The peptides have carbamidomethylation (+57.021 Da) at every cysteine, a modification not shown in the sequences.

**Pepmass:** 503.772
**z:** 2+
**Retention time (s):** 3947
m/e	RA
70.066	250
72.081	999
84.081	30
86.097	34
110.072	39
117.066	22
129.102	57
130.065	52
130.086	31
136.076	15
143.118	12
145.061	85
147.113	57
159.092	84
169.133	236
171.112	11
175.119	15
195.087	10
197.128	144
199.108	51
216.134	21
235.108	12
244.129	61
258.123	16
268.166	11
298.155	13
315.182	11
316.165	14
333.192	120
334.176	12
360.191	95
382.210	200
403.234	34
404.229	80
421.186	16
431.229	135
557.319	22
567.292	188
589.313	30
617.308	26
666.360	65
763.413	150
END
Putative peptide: SGVPVYAWK
Posterior probability: 0.99
PTMs: none
Formula: C49H71N11O12
Peak annotations: 70.066 Imm-P, 72.081 Imm-V, 84.081 Imm-K-NH3, 117.066 a2, 129.102 y1-H2O, 130.086 y1-NH3, 136.076 Imm-Y, 145.061 b2, 147.113 y1, 159.092 Imm-W, 169.133 internal-VP-CO, 197.128 internal-VP, 216.134 a3, 235.108 internal-YA, 244.129 b3, 258.123 internal-AW, 315.182 y2-H2O, 316.165 y2-NH3, 333.192 y2, 334.176 internal-VYA, 360.191 internal-PVY, 382.210 y6++, 404.229 y3, 421.186 internal-YAW, 431.229 internal-PVYA, 567.292 y4, 617.308 internal-PVYAW, 666.360 y5, 763.413 y6

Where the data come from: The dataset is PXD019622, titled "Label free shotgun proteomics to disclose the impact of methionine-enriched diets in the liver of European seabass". Sample: Dicentrarchus labrax. The sample: material: liver; time: 85 days of feeding. The enzyme used for digestion was trypsin. MS/MS acquired on Q Exactive.